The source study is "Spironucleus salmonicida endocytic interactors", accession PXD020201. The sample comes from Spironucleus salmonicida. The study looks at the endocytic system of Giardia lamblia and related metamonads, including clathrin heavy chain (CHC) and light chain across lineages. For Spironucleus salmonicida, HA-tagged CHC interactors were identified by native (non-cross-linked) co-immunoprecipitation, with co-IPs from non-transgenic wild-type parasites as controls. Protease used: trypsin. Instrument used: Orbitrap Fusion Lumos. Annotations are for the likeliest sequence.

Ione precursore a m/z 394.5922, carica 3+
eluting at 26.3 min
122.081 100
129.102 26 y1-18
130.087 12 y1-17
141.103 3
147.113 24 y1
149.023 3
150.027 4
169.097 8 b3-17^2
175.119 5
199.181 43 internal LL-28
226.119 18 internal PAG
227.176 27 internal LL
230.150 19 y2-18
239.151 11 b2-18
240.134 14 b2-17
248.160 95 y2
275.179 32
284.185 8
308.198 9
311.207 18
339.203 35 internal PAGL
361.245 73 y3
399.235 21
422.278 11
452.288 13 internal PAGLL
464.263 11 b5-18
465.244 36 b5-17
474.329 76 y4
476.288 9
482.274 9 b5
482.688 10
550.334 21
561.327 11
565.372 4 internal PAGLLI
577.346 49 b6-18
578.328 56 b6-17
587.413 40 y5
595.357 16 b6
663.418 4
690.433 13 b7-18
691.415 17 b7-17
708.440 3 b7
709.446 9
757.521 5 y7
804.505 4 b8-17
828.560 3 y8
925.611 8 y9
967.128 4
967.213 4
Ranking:
  QKPAGLLIITK (near certain, 99%)
Modifications: none; Elemental formula: C55H100N14O14; Monoisotopic mass: 1180.7543 Da; Explained intensity: 73%; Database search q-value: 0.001; Source protein: Inorganic diphosphatase (SS50377_12506, V6LS84); Position in protein: 203-213; Precursor neutral mass: 1180.755 Da; Residues the ladder does not order: Q1-K2